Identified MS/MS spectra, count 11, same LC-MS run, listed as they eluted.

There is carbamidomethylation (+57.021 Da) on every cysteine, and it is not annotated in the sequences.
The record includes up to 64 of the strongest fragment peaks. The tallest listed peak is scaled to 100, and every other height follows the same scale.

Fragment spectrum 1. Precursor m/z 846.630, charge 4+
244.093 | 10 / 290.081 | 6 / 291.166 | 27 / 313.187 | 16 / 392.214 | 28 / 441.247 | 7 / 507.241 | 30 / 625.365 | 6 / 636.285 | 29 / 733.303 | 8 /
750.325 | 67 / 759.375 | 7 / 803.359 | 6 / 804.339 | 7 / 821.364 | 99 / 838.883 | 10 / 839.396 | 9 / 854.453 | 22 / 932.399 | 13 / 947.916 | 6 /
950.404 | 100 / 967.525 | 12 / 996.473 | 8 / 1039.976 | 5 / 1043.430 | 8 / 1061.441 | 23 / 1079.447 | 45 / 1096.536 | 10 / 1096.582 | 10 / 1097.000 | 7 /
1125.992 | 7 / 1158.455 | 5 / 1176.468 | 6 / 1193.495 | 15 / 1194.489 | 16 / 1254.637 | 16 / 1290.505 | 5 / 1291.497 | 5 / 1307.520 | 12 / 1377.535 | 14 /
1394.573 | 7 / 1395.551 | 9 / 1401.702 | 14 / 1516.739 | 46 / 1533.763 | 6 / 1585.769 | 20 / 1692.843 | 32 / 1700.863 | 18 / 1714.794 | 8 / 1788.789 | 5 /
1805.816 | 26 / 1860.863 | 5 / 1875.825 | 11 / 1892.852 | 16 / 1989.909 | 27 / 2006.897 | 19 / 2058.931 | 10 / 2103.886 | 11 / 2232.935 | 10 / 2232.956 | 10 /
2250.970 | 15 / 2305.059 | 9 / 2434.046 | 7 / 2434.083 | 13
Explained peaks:
291.166	y3
392.214	y4
507.241	y5
636.285	y6
750.325	y7
821.364	y8
950.404	y9
1079.447	y10
1193.495	y11
1307.520	y12
1394.573	y13
625.365	b6
313.187	b6^2
1700.863	b17
1989.909	b19
2305.059	b22
2434.083	b23
733.303	y7-NH3
803.359	y8-H2O
804.339	y8-NH3
932.399	y9-H2O
1061.441	y10-H2O
1176.468	y11-NH3
1290.505	y12-NH3
1377.535	y13-NH3
2058.931	b20-H2O
244.093	internal-NE
290.081	internal-CE
441.247	internal-PSKQ
1194.489	y11 iso1
1291.497	y12-NH3 iso1
Candidates: {"LAPSKQGGNGKIEGTFDCESNNEEANEDTSGK": "90%"}
Modified residues: only the fixed ones
Cleavages seen: 13 of 31
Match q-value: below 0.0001
Species: Sordaria macrospora
Observed mass: 3382.491 Da
Stretches of unproven order: L1-Q6, G7-D17, C18-E19, S30-K32

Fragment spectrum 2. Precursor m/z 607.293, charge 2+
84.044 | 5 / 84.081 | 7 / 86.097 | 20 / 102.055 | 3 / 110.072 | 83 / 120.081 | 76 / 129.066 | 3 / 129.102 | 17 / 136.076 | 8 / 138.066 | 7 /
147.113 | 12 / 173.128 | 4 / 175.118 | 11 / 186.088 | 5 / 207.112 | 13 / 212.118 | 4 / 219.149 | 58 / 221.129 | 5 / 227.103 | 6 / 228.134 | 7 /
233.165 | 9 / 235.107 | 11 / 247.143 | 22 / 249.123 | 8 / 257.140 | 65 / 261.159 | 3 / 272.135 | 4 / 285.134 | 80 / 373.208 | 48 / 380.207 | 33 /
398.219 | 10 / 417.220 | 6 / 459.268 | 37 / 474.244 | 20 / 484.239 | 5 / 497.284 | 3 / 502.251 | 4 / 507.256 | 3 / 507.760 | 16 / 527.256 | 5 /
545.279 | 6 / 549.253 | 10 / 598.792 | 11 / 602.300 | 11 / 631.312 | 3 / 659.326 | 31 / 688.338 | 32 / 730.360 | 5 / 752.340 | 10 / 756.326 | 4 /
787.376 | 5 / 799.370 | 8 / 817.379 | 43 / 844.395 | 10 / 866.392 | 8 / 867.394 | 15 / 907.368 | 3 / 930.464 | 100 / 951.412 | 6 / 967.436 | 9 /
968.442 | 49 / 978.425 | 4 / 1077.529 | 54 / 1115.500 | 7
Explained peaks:
147.113	y1
373.208	y3
502.251	y4
752.340	y6
866.392	y7
967.436	y8
247.143	b2
129.102	y1-H2O
484.239	y4-H2O
219.149	a2
84.044	immonium E-H2O
84.081	immonium K-NH3
102.055	immonium E
120.081	immonium F
136.076	immonium Y
Candidates: {"VFTNSYEPEK": "99%"}
Modified residues: none
Cleavages seen: 6 of 9
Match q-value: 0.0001
Species: Sordaria macrospora
Observed mass: 1212.571 Da
Stretches of unproven order: V1-F2, S5-Y6, P8-E9
Looks chimeric with: HFIEGGDLGNR, charge 2, m/z 607.80; its peaks: y1 175.118, b2 285.134, b3 398.219, y4 459.268, y6 631.312, y7 688.338, b7 756.326, y8 817.379, y9 930.464, y10 1077.529

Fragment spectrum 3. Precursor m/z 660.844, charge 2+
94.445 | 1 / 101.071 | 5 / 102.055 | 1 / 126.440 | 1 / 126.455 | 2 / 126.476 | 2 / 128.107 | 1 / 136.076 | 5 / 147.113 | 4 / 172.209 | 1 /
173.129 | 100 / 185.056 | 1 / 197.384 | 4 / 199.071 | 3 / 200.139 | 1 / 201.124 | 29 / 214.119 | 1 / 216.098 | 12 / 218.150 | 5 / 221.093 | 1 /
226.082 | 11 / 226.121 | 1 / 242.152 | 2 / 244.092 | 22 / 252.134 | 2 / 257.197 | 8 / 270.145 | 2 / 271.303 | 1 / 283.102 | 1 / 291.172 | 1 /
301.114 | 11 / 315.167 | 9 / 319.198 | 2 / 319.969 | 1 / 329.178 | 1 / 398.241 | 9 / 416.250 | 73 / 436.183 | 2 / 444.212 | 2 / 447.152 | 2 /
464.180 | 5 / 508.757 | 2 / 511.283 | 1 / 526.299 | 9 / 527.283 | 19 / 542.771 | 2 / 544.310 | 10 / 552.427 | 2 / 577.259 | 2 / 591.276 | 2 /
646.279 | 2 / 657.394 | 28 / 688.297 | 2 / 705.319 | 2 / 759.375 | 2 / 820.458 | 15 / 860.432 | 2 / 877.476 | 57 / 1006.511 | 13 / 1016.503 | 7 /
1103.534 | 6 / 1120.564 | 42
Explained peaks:
147.113	y1
218.150	y2
319.198	y3
416.250	y4
544.310	y5
657.394	y6
820.458	y7
877.476	y8
1006.511	y9
1120.564	y10
201.124	b2
315.167	b3
444.212	b4
1103.534	b10
200.139	y2-H2O
398.241	y4-H2O
526.299	y5-H2O
527.283	y5-NH3
646.279	b6-H2O
759.375	b7-H2O
173.129	a2
214.119	internal-VN
216.098	internal-NE-CO
221.093	internal-GY
226.082	internal-NE-H2O
226.121	internal-QP
242.152	internal-IQ
244.092	internal-NE
252.134	internal-PTA-H2O
270.145	internal-PTA
283.102	internal-NEG-H2O
301.114	internal-NEG
464.180	internal-NEGY
101.071	immonium Q
102.055	immonium E
136.076	immonium Y
Candidates: {"TVNEGYIQPTAK": "99%"}
Modified residues: none
Cleavages seen: 10 of 11
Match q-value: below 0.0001
Species: Sordaria macrospora
Observed mass: 1319.673 Da
Stretches of unproven order: T1-V2

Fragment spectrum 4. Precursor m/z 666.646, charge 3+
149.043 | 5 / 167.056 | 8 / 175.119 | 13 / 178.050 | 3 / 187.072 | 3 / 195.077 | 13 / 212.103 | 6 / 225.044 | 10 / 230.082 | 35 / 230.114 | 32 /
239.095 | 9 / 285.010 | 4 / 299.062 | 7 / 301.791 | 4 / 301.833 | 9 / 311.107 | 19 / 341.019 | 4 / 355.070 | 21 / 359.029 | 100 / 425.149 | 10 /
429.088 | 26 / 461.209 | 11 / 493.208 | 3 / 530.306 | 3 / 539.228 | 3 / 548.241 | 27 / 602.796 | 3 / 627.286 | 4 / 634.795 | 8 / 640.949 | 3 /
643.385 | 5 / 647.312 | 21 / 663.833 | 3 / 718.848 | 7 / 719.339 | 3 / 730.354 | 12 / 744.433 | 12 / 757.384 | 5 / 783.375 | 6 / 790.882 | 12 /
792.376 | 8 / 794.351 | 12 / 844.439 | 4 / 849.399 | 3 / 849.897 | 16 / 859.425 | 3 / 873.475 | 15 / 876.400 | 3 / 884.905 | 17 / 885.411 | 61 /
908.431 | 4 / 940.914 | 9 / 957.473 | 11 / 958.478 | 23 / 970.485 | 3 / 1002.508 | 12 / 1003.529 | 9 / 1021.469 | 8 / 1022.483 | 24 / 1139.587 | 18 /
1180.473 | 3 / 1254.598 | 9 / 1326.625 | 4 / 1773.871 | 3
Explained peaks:
175.119	y1
530.306	y4
643.385	y5
744.433	y6
873.475	y7
1002.508	y8
1139.587	y9
1254.598	y10
849.399	y14^2
884.905	y15^2
230.114	b2
718.848	y12-NH3^2
783.375	y13-NH3^2
876.400	y15-NH3^2
212.103	b2-H2O
Candidates: {"TQADEQADHEETLQNLR": "99%"}
Modified residues: none
Cleavages seen: 10 of 16
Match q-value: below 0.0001
Species: Sordaria macrospora
Observed mass: 1996.916 Da
Stretches of unproven order: T1-Q2, D4-A7, Q14-L16

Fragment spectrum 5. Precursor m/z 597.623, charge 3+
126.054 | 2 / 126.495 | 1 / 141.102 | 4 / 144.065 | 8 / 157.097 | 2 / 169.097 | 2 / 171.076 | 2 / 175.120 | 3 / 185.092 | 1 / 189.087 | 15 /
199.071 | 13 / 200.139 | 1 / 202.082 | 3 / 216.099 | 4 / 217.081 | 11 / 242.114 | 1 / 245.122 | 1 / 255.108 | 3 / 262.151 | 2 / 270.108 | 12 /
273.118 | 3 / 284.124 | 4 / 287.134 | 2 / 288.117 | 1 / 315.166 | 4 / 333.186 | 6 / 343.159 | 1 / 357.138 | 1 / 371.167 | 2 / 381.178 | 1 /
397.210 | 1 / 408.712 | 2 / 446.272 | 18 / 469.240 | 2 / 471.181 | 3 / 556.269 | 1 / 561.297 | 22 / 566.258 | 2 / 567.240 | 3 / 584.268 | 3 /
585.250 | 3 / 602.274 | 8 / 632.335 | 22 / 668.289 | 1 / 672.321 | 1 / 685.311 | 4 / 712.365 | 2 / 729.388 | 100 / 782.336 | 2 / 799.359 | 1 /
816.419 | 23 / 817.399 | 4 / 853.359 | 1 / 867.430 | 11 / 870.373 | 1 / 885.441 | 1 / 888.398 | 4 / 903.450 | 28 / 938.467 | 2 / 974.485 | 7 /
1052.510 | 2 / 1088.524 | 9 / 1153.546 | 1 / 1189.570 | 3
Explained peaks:
175.120	y1
262.151	y2
333.186	y3
446.272	y4
561.297	y5
632.335	y6
729.388	y7
816.419	y8
408.712	y8^2
903.450	y9
974.485	y10
1088.524	y11
1189.570	y12
217.081	b2
288.117	b3
602.274	b6
888.398	b9
245.122	y2-NH3
712.365	y7-NH3
885.441	y9-H2O
199.071	b2-H2O
270.108	b3-H2O
357.138	b4-H2O
471.181	b5-H2O
584.268	b6-H2O
585.250	b6-NH3
685.311	b7-H2O
799.359	b8-H2O
189.087	a2
141.102	internal-PA-CO
157.097	internal-SP-CO
169.097	internal-PA
185.092	internal-SP
202.082	internal-SN
216.099	internal-TN
255.108	internal-ASN-H2O
273.118	internal-ASN
284.124	internal-PAD
287.134	internal-TNA
315.166	internal-SNL
343.159	internal-ASSP
397.210	internal-PADL
Candidates: {"DTASNLTNASSPADLASR": "99%"}
Modified residues: none
Cleavages seen: 14 of 17
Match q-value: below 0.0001
Species: Sordaria macrospora
Observed mass: 1789.847 Da
Stretches of unproven order: D1-T2, S4-L6

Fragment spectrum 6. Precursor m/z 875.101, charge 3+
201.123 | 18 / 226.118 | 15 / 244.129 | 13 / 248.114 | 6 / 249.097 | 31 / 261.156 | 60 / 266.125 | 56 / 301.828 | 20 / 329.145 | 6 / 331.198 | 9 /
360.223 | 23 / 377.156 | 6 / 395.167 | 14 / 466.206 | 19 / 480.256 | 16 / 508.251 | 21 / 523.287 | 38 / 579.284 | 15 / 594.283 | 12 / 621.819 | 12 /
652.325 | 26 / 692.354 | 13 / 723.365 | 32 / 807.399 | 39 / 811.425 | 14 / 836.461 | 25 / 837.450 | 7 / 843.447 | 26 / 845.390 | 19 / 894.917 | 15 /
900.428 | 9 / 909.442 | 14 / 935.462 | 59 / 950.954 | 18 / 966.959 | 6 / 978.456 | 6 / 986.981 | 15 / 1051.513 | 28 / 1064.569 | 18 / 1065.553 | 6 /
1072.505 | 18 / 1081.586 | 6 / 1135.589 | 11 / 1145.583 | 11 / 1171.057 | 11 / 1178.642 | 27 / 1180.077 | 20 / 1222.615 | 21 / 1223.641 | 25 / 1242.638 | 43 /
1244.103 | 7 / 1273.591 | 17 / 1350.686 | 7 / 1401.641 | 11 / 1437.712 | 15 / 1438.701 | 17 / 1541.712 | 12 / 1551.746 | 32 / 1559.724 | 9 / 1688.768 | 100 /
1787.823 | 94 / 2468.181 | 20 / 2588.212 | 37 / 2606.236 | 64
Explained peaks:
261.156	y2
360.223	y3
523.287	y4
652.325	y5
723.365	y6
836.461	y7
1064.569	y9
1135.589	y10
1222.615	y11
1350.686	y12
1437.712	y13
1551.746	y14
266.125	b2
395.167	b3
466.206	b4
579.284	b5
807.399	b7
935.462	b9
1072.505	b10
1273.591	b12
1401.641	b13
1559.724	b15
1688.768	b16
1787.823	b17
950.954	b18^2
244.129	y2-NH3
900.428	y17-NH3^2
1171.057	y22-NH3^2
2468.181	y23-H2O
248.114	b2-H2O
249.097	b2-NH3
377.156	b3-H2O
1541.712	b15-H2O
329.145	internal-QEA
Candidates: {"HQEALLDGAHNSQSAEVLAEYVNK": "99%"}
Modified residues: none
Cleavages seen: 19 of 23
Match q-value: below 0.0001
Species: Sordaria macrospora
Observed mass: 2622.281 Da
Stretches of unproven order: H1-Q2, L6-D7, G8-A9, N23-K24

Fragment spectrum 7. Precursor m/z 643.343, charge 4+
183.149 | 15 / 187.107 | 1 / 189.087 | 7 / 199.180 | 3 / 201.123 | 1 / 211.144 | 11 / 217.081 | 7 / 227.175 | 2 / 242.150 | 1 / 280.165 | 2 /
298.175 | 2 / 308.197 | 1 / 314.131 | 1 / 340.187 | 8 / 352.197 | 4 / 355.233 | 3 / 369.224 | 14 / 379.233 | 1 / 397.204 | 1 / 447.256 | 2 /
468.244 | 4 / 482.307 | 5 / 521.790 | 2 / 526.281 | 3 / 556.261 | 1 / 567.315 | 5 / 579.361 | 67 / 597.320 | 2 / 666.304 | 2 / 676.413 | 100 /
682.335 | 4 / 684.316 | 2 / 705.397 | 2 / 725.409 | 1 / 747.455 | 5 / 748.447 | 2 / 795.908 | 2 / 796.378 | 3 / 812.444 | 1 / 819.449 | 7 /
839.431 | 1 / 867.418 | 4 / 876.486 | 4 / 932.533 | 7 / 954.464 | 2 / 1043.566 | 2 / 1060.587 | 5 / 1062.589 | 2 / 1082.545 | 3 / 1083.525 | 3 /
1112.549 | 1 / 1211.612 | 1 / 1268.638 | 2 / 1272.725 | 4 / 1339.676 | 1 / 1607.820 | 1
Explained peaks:
369.224	y3
482.307	y4
579.361	y5
676.413	y6
747.455	y7
876.486	y8
1062.589	y10
1272.725	y12
217.081	b2
314.131	b3
556.261	b5
684.316	b7
352.197	y3-NH3
666.304	b7-H2O
189.087	a2
183.149	internal-PL-CO
187.107	internal-SV
201.123	internal-IS
211.144	internal-PL
280.165	internal-PIS-H2O
298.175	internal-PIS
308.197	internal-PPL
340.187	internal-EPL
379.233	internal-APPL
397.204	internal-PLEG
468.244	internal-PLEGA
567.315	internal-PLEGAV
597.320	internal-PISVEA
Candidates: {"SEPLEGAVDNASKPISVEAPPLPPR": "99%"}
Modified residues: none
Cleavages seen: 12 of 24
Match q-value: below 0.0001
Species: Sordaria macrospora
Observed mass: 2569.343 Da
Stretches of unproven order: S1-E2, L4-E5, G6-A7, V8-K13, P14-I15, S16-V17, P23-R25
Looks chimeric with: LLQINNGVFIR, charge 2, m/z 643.88; its peaks: b2 227.175, b3 355.233, y6 705.397, y7 819.449, y8 932.533, y9 1060.587

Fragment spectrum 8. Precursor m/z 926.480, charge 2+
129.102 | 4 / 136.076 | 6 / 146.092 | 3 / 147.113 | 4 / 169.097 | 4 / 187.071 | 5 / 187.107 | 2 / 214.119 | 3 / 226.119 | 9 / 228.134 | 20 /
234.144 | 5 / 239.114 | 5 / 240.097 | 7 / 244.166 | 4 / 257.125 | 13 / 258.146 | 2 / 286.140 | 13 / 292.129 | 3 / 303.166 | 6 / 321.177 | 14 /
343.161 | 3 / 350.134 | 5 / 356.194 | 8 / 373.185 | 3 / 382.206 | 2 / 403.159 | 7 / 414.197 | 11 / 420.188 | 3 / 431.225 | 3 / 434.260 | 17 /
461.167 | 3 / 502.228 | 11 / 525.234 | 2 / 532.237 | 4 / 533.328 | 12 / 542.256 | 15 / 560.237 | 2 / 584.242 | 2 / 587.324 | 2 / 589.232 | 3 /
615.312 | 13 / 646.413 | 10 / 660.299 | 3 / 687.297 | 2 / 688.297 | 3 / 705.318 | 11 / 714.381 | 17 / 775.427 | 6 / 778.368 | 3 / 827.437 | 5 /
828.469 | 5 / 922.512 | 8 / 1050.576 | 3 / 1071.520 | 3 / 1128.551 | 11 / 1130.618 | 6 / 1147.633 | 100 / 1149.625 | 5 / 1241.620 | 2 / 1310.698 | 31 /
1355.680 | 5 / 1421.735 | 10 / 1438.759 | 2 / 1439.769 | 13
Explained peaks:
147.113	y1
234.144	y2
321.177	y3
434.260	y4
533.328	y5
646.413	y6
1050.576	y9
1147.633	y10
1310.698	y11
1438.759	y12
187.071	b2
286.140	b3
414.197	b4
542.256	b5
705.318	b6
129.102	y1-H2O
303.166	y3-H2O
1421.735	y12-NH3
525.234	b5-NH3
688.297	b6-NH3
258.146	a3
226.119	internal-PQ
228.134	internal-VQ
257.125	internal-QQ
292.129	internal-QY
343.161	internal-DVQ
356.194	internal-VQQ
373.185	internal-PQF
420.188	internal-QQY
502.228	internal-PQFE
615.312	internal-PQFEL
714.381	internal-PQFELV
136.076	immonium Y
Candidates: {"ADVQQYPQFELVLSSK": "99%"}
Modified residues: none
Cleavages seen: 12 of 15
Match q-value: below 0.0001
Species: Sordaria macrospora
Observed mass: 1850.945 Da
Stretches of unproven order: A1-D2, Q8-E10

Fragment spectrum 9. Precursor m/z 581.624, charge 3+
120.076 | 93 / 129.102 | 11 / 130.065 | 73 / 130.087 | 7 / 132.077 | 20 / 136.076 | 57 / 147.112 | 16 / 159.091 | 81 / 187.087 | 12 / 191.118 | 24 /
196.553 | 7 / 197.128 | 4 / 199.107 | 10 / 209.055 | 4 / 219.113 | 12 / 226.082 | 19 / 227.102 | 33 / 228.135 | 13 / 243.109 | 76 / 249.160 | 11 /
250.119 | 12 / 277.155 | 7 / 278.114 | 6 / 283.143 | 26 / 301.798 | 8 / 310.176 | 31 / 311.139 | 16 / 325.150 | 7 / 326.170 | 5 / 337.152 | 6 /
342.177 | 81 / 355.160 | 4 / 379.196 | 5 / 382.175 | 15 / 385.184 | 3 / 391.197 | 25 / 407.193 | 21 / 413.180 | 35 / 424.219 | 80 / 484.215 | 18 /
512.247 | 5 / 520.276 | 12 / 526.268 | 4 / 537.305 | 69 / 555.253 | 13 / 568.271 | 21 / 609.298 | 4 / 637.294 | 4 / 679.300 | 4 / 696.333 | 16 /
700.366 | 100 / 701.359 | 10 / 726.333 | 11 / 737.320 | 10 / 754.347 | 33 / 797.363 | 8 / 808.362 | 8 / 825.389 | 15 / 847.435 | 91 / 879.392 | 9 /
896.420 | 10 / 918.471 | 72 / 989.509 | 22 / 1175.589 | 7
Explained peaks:
147.112	y1
310.176	y2
424.219	y3
537.305	y4
700.366	y5
847.435	y6
918.471	y7
989.509	y8
1175.589	y9
243.109	b2
342.177	b3
568.271	b5
754.347	b6
825.389	b7
896.420	b8
129.102	y1-H2O
130.087	y1-NH3
407.193	y3-NH3
520.276	y4-NH3
226.082	b2-NH3
325.150	b3-NH3
737.320	b6-NH3
808.362	b7-NH3
879.392	b8-NH3
191.118	internal-AF-CO
197.128	internal-VP
199.107	internal-PE-CO
219.113	internal-AF
227.102	internal-PE
228.135	internal-QV
249.160	internal-YI-CO
250.119	internal-NY-CO
277.155	internal-YI
278.114	internal-NY
283.143	internal-FY-CO
311.139	internal-FY
326.170	internal-VPE
382.175	internal-AFY
391.197	internal-YIN
413.180	internal-PEW
512.247	internal-VPEW
555.253	internal-PEWAA
136.076	immonium Y
159.091	immonium W
Candidates: {"NQVPEWAAFYINYK": "99%"}
Modified residues: none
Cleavages seen: 11 of 13
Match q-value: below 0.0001
Species: Sordaria macrospora
Observed mass: 1741.850 Da
Stretches of unproven order: N1-Q2, P4-E5

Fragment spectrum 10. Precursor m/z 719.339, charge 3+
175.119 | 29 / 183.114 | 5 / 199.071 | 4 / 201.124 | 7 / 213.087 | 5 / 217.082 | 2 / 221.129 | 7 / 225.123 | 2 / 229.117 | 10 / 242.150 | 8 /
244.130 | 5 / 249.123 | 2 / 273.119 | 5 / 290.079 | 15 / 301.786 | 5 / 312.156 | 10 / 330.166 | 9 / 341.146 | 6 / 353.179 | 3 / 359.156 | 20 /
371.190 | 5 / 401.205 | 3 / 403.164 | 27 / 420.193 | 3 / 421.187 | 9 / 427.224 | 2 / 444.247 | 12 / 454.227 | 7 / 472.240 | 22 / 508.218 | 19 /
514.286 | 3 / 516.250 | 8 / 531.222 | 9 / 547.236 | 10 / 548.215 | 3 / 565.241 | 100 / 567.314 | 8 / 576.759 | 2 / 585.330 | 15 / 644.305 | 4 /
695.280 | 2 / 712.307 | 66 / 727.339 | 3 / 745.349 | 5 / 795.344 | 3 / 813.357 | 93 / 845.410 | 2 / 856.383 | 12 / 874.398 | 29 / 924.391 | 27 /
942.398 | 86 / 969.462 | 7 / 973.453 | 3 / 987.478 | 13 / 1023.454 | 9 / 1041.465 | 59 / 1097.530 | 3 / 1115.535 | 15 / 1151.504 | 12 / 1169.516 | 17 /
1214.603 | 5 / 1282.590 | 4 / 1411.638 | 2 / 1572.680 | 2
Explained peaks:
175.119	y1
421.187	y3
508.218	y4
565.241	y5
712.307	y6
813.357	y7
942.398	y8
1041.465	y9
1169.516	y10
1282.590	y11
1411.638	y12
244.130	b3
359.156	b4
472.240	b5
585.330	b6
745.349	b7
874.398	b8
987.478	b9
1115.535	b10
1214.603	b11
273.119	y2-NH3
547.236	y5-H2O
548.215	y5-NH3
695.280	y6-NH3
795.344	y7-H2O
924.391	y8-H2O
1023.454	y9-H2O
1151.504	y10-H2O
576.759	y10-NH3^2
341.146	b4-H2O
454.227	b5-H2O
567.314	b6-H2O
727.339	b7-H2O
856.383	b8-H2O
969.462	b9-H2O
1097.530	b10-H2O
444.247	a5
199.071	internal-TD-H2O
201.124	internal-DI-CO
217.082	internal-TD
221.129	internal-TF-CO
229.117	internal-DI
242.150	internal-LQ
249.123	internal-TF
290.079	internal-CE
312.156	internal-TDI-H2O
330.166	internal-TDI
353.179	internal-ELQ-H2O
371.190	internal-ELQ
401.205	internal-ATDI
403.164	internal-LCE
516.250	internal-ILCE
531.222	internal-CELQ
Candidates: {"AATDILCELQVETFGSMDR": "99%"}
Modified residues: only the fixed ones
Cleavages seen: 15 of 18
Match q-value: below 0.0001
Species: Sordaria macrospora
Observed mass: 2154.995 Da
Stretches of unproven order: A1-T3, M17-D18

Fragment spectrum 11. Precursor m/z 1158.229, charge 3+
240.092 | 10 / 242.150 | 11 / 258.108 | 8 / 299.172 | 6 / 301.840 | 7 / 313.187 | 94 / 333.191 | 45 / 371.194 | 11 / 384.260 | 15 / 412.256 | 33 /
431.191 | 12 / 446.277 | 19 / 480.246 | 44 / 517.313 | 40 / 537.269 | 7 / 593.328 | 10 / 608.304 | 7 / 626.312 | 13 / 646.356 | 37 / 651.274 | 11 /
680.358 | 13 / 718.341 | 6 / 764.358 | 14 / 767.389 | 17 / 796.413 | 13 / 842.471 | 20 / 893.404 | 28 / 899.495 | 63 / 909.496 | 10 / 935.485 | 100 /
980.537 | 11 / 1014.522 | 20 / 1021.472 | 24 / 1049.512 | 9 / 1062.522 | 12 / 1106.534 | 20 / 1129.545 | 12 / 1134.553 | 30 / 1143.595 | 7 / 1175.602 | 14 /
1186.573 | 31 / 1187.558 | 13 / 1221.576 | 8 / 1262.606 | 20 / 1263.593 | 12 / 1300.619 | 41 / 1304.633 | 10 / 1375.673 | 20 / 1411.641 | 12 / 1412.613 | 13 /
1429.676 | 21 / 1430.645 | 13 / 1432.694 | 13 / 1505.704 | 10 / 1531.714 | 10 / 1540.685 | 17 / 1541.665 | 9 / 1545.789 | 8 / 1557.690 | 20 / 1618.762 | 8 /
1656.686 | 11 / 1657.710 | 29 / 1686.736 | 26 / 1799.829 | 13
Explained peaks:
333.191	y2
446.277	y3
517.313	y4
646.356	y5
842.471	y7
899.495	y8
1014.522	y9
1129.545	y10
1186.573	y11
1300.619	y12
1429.676	y13
1557.690	y14
1686.736	y15
1799.829	y16
313.187	b3
412.256	b4
1062.522	b10
1175.602	b11
1304.633	b12
1432.694	b13
1545.789	b14
1411.641	y13-H2O
1412.613	y13-NH3
1540.685	y14-NH3
384.260	a4
242.150	internal-QL
258.108	internal-EQ
299.172	internal-AQV
371.194	internal-LEQ
431.191	internal-PGFE
651.274	internal-PGFEGY
Candidates: {"LAQVPGFEGYLEQLQLEQENGDDGPVEALWK": "90%"}
Modified residues: none
Cleavages seen: 21 of 30
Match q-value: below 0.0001
Species: Sordaria macrospora
Observed mass: 3471.665 Da
Stretches of unproven order: L1-Q3, P5-Y10, P25-V26, W30-K31
Looks chimeric with: ASEGPLAGILAYTEDEVVSSDM(ox)NGNPASSIFDAK, charge 3, m/z 1157.87; its peaks: y4 480.246, y5 593.328, b7 626.312, y6 680.358, y7 767.389, b9 796.413, b10 909.496, y9 935.485, b11 980.537, b12 1143.595

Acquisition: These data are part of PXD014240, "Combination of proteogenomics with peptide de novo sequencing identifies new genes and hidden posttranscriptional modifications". The sample derives from Sordaria macrospora. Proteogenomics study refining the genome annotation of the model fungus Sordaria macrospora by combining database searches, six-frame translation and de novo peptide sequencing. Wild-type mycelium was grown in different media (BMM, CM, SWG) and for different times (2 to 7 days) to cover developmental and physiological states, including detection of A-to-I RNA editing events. The sample: strain: R19027 (wild type); genotype: wild type; genome: PRJNA391581; material: mycelium; time: 7 days; medium: BMM liquid medium; method: trypsin digestion, pH 8. Cleavage enzyme: trypsin.